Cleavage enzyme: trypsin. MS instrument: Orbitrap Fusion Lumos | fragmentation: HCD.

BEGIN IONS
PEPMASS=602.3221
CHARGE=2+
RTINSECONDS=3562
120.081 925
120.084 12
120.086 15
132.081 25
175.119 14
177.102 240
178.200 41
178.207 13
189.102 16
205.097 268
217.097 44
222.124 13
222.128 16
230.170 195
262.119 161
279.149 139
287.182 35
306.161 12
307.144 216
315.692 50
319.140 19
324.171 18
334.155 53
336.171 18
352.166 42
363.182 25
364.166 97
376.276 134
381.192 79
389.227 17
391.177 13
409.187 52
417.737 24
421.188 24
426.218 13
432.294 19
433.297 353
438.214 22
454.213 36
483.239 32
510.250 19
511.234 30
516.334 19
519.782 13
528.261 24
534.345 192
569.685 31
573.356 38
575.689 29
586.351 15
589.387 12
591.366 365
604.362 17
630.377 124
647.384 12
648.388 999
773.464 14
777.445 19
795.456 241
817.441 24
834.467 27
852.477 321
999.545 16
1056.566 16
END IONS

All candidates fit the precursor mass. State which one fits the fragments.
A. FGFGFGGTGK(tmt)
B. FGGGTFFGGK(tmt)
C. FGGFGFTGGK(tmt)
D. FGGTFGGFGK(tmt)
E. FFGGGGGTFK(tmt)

Answer: A

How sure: high, 99%
Annotation:
- y1 +K(tmt), 376.276
- y2 +G, 433.297
- y3 +T, 534.345
- y4 +G, 591.366
- y5 +G, 648.388
- y6 +F, 795.456
- y7 +G, 852.477
- y8 +F, 999.545
- y9 +G, 1056.566
- b2 +FG, 205.097
- b3 +F, 352.166
- b4 +G, 409.187
- y3-H2O, 516.334
- y4-H2O, 573.356
- y5-H2O, 630.377
- y5-H2O 2+, 315.692
- y6-H2O, 777.445
- y6-H2O 2+, 389.227
- y7-H2O, 834.467
- y7-H2O 2+, 417.737
- y9-H2O 2+, 519.782
- b3-H2O, 334.155
- b4-H2O, 391.177
- a2, 177.102
- a3, 324.171
- a4, 381.192
- internal GFG, 262.119
- internal GFGG, 319.140
- Imm-F, 120.081
- cleaved tag, 230.170